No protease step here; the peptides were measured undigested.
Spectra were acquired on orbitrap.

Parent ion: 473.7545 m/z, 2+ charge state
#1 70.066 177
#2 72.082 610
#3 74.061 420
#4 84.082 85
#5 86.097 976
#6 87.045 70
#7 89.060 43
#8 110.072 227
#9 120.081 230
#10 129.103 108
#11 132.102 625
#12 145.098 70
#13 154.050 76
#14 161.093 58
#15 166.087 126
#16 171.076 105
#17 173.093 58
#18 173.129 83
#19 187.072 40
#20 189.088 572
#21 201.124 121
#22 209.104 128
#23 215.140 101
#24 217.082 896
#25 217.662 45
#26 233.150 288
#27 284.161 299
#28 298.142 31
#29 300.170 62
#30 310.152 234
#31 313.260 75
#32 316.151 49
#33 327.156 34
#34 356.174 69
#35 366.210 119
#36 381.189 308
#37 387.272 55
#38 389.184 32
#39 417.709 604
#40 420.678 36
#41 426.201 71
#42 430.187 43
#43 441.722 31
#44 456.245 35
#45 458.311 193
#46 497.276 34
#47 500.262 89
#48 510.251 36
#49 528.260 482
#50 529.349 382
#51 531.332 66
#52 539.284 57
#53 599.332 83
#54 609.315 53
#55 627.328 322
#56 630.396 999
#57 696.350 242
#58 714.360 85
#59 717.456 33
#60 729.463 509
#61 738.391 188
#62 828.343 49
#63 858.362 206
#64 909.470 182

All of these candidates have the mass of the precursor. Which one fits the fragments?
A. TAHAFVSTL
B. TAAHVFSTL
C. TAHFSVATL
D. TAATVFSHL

Answer: A
The number of matched b and y ions is 8 for A, 6 for B, 5 for C and 2 for D.

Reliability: 0.99
Assigned peaks: 72.082: immonium V | 74.061: a1 | 86.097: immonium L/I | 110.072: immonium H | 120.081: immonium F | 132.102: y1 | 145.098: a2 | 161.093: int(ST-CO) | 171.076: int(ST-H2O) | 173.093: b2 | 189.088: int(ST) | 209.104: int(AH) | 215.140: y2-H2O | 233.150: y2 | 310.152: b3 | 356.174: int(HAF) | 381.189: b4 | 500.262: a5 | 510.251: b5-H2O | 528.260: b5 | 599.332: a6 | 609.315: b6-H2O | 627.328: b6 | 696.350: b7-H2O | 714.360: b7
Probable co-eluting peptide: SEVTAALRV, 2+, precursor 473.27. Ions: 217.082: b2 | 316.151: b3 | 387.272: y3 | 458.311: y4 | 529.349: y5 | 630.396: y6 | 729.463: y7